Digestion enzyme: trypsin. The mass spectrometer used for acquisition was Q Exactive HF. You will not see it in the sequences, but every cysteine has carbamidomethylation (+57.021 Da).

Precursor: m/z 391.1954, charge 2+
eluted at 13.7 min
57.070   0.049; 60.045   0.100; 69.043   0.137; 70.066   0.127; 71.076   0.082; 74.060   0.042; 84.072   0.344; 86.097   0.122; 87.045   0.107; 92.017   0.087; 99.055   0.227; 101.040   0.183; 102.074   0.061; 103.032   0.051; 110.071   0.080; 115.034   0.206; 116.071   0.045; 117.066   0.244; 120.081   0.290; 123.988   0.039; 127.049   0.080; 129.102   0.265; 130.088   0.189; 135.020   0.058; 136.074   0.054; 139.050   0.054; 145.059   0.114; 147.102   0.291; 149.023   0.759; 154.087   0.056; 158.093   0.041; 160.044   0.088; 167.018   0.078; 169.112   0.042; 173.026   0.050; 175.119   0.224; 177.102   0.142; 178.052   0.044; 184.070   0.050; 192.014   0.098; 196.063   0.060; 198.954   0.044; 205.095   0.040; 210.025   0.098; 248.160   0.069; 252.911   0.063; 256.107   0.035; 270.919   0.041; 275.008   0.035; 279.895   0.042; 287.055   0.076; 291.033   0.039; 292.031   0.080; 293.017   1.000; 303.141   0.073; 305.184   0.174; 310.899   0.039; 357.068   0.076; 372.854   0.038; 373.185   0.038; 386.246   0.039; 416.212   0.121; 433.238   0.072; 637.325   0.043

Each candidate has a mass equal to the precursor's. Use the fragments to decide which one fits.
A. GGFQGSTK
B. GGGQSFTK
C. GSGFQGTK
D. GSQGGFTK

C, i.e. GSGFQGTK. Matched b and y ions stand at 1 for A, 1 for B, 5 for C and 3 for D.

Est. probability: 0.99
What each peak is: 60.05 imm. S, 74.06 imm. T, 117.07 a2, 120.08 imm. F, 127.05 b2-H2O, 129.10 y1-H2O, 130.09 y1-NH3, 145.06 b2, 184.07 b3-H2O, 248.16 y2, 305.18 y3, 416.21 y4-NH3, 433.24 y4, 637.33 y6